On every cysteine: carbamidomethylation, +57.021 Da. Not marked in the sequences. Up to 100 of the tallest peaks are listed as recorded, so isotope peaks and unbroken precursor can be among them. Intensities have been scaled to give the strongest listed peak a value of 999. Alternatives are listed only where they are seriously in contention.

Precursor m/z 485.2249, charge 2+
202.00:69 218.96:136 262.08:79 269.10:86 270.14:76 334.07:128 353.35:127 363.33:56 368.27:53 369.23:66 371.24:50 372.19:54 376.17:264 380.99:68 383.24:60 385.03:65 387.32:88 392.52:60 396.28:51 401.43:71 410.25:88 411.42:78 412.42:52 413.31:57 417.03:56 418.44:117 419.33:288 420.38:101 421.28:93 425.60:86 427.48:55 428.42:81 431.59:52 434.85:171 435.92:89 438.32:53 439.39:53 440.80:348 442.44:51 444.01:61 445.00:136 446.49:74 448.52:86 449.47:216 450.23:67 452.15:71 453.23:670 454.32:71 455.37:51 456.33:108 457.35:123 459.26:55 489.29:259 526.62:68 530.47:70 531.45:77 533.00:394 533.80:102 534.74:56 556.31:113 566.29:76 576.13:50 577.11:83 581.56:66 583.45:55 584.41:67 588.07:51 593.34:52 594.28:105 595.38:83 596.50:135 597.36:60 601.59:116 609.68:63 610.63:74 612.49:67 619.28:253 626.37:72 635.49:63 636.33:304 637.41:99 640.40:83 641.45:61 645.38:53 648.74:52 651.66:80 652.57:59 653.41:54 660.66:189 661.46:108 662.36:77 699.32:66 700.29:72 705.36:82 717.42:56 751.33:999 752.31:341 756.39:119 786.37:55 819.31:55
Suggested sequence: AM(+15.99)DFLNSR
Certainty: 99%
Elemental formula: C40H64N12O14S
Calculated mass: 968.4386 Da
Precursor error: -3.4 ppm
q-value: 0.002
Residues whose order the peaks leave open: A1-M2, S7-R8
Interpreted peaks:
218.96	b2+
262.08	y2+
334.07	b3+
376.17	y3+
440.80	y7-H2O++
489.29	y4+
594.28	b5+
619.28	y5-NH3+
636.33	y5+
637.41	y5+ isotope
751.33	y6+
752.31	y6+ isotope

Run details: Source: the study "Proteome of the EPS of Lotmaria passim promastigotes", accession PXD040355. Sample conditions: organism: Lotmaria passim; material: extracellular polymeric substances with extracellular vesicles from promastigotes; time: late-log phase; extract: 100,000 x g ultracentrifugation pellet, in-gel trypsin digest. Enzyme: trypsin. Mass spectrometer LTQ Orbitrap Velos, fragmentation CID. Expect fragment mass errors of up to 0.5 m/z.